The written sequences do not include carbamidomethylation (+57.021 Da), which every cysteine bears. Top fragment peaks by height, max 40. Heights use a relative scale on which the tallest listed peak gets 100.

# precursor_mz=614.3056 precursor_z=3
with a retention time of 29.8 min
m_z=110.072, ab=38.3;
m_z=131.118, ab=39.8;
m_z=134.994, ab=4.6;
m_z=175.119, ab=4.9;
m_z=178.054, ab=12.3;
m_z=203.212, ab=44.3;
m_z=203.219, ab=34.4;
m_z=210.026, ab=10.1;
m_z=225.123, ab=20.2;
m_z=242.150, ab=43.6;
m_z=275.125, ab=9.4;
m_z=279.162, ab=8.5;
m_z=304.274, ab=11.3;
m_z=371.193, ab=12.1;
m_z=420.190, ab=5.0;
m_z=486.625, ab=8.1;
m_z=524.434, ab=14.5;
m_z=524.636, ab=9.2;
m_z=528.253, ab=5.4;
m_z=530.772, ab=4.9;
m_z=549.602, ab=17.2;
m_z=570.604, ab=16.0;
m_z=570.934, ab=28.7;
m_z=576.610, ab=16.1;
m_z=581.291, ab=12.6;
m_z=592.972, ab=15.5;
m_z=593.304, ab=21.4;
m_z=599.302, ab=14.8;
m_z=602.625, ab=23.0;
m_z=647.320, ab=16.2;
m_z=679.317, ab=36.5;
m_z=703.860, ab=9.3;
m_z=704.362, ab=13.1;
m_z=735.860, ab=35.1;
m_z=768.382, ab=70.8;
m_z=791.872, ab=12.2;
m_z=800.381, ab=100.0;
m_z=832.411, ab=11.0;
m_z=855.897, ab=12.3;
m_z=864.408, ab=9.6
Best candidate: LQELCHGWLRPEM[Oxidation]R [high, 99%]
Mods: oxidation on M13 | Formula: C79H125N25O22S2 | Calculated mass: 1839.8872 Da | Intensity explained: 62% | Neutral mass: 1839.895 Da | Residues whose order the peaks leave open: G7-M13
Peak labels: 110.07 [imm. H] | 175.12 [y1] | 225.12 [b2-NH3] | 242.15 [b2] | 371.19 [b3] | 530.77 [y8 2+] | 576.61 [y13 3+] | 592.97 [precursor-CH4SO 3+] | 593.30 [precursor-CH4SO 3+ isotope] | 599.30 [y9 2+] | 647.32 [y10-CH4SO 2+] | 679.32 [y10 2+] | 703.86 [y11-CH4SO 2+] | 704.36 [y11-CH4SO 2+ isotope] | 735.86 [y11 2+] | 768.38 [y12-CH4SO 2+] | 791.87 [y12-NH3 2+] | 800.38 [y12 2+] | 832.41 [y13-CH4SO 2+] | 855.90 [y13-NH3 2+] | 864.41 [y13 2+]

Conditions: The material is from Homo sapiens. Sample details: strain: U2OS; material: cells; method: Q Exactive HF; fraction: F5. Protease used: trypsin. Ions fragmented via HCD.